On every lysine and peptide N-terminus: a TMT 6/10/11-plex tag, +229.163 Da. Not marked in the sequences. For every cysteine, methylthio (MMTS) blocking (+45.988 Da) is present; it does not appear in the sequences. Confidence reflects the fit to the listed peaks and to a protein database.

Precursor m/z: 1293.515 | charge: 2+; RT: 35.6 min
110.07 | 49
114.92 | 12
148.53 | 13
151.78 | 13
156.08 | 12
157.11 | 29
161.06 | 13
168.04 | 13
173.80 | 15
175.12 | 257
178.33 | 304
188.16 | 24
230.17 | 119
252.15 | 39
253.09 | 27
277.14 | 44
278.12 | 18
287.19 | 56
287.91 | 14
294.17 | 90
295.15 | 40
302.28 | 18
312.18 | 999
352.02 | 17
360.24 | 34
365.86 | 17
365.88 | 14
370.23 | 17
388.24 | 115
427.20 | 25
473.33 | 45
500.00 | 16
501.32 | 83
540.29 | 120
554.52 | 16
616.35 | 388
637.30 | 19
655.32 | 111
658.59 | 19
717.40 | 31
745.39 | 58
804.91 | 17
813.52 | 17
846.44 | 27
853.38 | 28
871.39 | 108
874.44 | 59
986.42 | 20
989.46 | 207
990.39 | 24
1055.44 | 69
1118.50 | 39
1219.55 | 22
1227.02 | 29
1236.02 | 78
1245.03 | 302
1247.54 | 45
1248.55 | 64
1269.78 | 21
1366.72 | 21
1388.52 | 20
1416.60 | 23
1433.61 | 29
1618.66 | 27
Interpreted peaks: y1 175.12, y2 312.18, y3 427.20, y4 540.29, y5 655.32, y7 871.39, y8 986.42, b1 287.19, b2 388.24, b3 501.32, b4 616.35, b5 745.39, b6 874.44, b7 989.46, b8 1118.50, b9 1247.54, b11 1433.61, y1-H2O 157.11, y2-H2O 294.17, y2-NH3 295.15, y5-H2O 637.30, y7-H2O 853.38, y9-H3PO4 1055.44, b2-H2O 370.23, a2 360.24, a3 473.33, a5 717.40, a6 846.44, a9 1219.55, internal DH 253.09, immonium H 110.07, intact tag 230.17, b9 13C 1248.55
Best match: GTLDEEDEEADS[Phospho]DTDDIDHR
Confidence in the match: high
Also possible: none found
Chemical formula: C96[13C]4H154N26[15N]O51P; Monoisotopic mass: 2585.0129 Da; Backbone bonds with an ion: 17 of 19; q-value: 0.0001; From protein: GPN-loop GTPase 1 (Gpn1, Q8VCE2); Position in protein: 327-346; Order not fixed by the main ion series: A10-D11, T14-D15

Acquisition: The sample under study is from Mus musculus. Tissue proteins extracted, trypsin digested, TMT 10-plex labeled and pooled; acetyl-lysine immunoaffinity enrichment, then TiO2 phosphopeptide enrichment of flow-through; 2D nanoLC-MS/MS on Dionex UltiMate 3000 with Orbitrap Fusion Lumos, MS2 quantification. The sample: strain: C57BL/6J; material: quadriceps muscle; extract: TiO2 phosphopeptide enrichment (acetyl-lysine flow-through); sex: male; mixed groups: young, aged, aged + Corylin, pooled reference. Enzyme: trypsin. Recorded on Orbitrap Fusion Lumos.